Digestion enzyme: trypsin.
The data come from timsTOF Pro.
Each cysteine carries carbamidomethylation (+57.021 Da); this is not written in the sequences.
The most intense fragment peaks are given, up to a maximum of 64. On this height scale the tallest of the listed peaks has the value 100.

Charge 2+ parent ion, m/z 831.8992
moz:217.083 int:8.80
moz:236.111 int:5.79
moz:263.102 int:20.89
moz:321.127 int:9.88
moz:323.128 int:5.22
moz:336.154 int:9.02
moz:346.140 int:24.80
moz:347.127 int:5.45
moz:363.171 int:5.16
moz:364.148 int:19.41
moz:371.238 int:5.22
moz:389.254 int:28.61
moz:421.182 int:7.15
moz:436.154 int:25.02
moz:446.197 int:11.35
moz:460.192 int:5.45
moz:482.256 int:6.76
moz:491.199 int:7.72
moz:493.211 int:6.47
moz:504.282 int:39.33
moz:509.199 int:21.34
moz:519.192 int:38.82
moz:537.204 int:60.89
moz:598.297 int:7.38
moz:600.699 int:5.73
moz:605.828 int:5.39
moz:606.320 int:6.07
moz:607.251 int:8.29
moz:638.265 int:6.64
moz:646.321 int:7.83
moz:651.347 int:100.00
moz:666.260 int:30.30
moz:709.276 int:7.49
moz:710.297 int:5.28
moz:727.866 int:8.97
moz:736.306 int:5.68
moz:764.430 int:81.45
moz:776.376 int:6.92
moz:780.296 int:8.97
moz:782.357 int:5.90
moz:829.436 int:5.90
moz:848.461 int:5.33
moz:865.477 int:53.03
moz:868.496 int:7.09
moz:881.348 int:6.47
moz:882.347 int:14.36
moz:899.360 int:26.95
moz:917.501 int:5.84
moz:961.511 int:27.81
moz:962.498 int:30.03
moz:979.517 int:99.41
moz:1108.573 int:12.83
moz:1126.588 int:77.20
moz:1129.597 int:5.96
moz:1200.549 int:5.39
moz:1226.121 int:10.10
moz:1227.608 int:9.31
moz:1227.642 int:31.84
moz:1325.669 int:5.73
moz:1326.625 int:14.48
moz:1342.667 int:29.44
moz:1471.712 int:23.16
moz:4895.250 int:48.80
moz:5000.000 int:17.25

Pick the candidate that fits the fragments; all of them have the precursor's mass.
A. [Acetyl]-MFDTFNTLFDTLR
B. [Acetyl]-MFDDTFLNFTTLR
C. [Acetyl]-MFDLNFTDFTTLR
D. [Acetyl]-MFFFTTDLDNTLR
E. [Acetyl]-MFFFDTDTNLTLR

A - [Acetyl]-MFDTFNTLFDTLR. Matched b and y ion counts: 13 for A, 5 for B, 5 for C, 4 for D and 4 for E.

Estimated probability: 99%
Peak assignments: 389.254 = y3 +TLR | 504.282 = y4 +D | 651.347 = y5 +F | 764.430 = y6 +L | 865.477 = y7 +T | 979.517 = y8 +N | 1126.588 = y9 +F | 1227.642 = y10 +T | 1342.667 = y11 +D | 321.127 = b2 +[Acetyl]-MF | 436.154 = b3 +D | 537.204 = b4 +T | 899.360 = b7 +FNT | 371.238 = y3-H2O | 848.461 = y7-NH3 | 961.511 = y8-H2O | 962.498 = y8-NH3 | 1108.573 = y9-H2O | 1471.712 = y12-H2O | 519.192 = b4-H2O | 666.260 = b5-H2O | 780.296 = b6-H2O | 881.348 = b7-H2O | 882.347 = b7-NH3 | 217.083 = int. DT | 263.102 = int. FD | 346.140 = int. FDT-H2O | 364.148 = int. FDT